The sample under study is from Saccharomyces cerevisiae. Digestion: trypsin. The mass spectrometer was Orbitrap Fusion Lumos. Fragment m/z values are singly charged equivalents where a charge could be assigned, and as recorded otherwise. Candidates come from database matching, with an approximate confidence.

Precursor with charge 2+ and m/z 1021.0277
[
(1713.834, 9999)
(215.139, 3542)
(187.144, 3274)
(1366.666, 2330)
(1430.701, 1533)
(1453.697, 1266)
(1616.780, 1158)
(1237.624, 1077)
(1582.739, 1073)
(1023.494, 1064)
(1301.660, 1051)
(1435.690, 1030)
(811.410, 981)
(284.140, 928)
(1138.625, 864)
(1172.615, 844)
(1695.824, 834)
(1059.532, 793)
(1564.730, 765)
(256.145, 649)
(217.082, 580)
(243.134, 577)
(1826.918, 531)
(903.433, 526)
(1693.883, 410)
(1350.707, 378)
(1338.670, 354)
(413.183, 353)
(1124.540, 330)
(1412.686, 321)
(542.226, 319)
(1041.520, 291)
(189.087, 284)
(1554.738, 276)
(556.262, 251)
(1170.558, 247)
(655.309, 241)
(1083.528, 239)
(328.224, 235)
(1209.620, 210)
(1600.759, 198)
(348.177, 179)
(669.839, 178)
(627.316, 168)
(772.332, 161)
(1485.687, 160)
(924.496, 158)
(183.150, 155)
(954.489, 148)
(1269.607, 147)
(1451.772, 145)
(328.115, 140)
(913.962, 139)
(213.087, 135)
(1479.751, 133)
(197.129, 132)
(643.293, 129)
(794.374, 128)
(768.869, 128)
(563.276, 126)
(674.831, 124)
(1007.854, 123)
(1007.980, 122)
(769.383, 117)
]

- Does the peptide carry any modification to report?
  No reportable modification.

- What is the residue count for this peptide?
  17 residues.

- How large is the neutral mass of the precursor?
  In daltons, 2040.041, from (m/z − 1.00728) × 2.

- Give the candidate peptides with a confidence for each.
  TIIPWEELRPDTLESEL
Reliability: 99%

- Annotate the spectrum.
  1713.834: y(14), 215.139: b(2), 187.144: a(2), 1430.701: y(12), 1616.780: y(13), 1301.660: y(11), 811.410: internal PWEELR, 284.140: internal PW, 1138.625: b(9), 1172.615: y(10), 1695.824: y(14)-H2O, 1059.532: y(9), 256.145: internal PW-CO, 217.082: internal DT, 243.134: y(2)-H2O, 1826.918: y(15), 903.433: y(8), 1693.883: b(14), 1350.707: b(11), 413.183: internal PWE, 1412.686: y(12)-H2O, 542.226: internal PWEE, 1041.520: y(9)-H2O, 189.087: internal DT-CO, 556.262: internal PDTLE, 655.309: internal PWEEL, 328.224: b(3), 348.177: y(3), 913.962: y(15)++, 213.087: internal PD, 197.129: b(2)-H2O, 643.293: internal PDTLES

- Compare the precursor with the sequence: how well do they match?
  The calculated m/z is 1021.0280, so the error is -0.3 ppm.

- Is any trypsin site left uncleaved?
  No site was missed.

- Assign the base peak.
  Ion: y(14). m/z: 1713.834. Corresponds to the last 14 residues (PWEELRPDTLESEL), charge 1+.

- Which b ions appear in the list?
  b2, b3, b9, b11 and b14.